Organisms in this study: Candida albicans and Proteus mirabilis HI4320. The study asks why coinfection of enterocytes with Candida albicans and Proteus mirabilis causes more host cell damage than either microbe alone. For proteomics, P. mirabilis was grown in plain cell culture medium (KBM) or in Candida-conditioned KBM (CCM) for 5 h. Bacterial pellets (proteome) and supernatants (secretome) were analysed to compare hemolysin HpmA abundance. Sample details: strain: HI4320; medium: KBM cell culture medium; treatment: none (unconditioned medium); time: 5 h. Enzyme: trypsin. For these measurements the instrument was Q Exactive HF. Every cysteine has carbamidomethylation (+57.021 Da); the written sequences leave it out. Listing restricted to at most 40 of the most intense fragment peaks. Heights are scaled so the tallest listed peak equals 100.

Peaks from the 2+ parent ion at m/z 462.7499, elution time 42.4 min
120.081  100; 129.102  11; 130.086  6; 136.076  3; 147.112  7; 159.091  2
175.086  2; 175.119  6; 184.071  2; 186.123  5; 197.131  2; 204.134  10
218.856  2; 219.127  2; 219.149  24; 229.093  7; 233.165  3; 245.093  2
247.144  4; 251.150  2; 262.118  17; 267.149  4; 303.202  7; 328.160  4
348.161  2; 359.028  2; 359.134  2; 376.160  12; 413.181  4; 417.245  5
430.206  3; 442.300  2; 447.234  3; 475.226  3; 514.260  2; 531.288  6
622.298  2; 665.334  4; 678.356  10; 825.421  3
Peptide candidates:
- VFFNNVGK | near certain, 99%
Modified residues: none; Molecular formula: C44H65N11O11; Calculated mass: 923.4865 Da; Error: -1.4 ppm; Backbone bonds with an ion: 7 of 7; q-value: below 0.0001; Protein: Glycosyltransferase (PMI3173, B4F129); Taxon: Proteus mirabilis; Residues the ladder does not order: none
Ion assignments: 147.112 (y1); 204.134 (y2); 303.202 (y3); 417.245 (y4); 531.288 (y5); 678.356 (y6); 825.421 (y7); 247.144 (b2); 622.298 (b5); 129.102 (y1-H2O); 130.086 (y1-NH3); 186.123 (y2-H2O); 514.260 (y5-NH3); 219.149 (a2); 229.093 (NN internal); 262.118 (FN internal); 328.160 (NNV internal); 376.160 (FNN internal); 475.226 (FNNV internal); 120.081 (immonium F)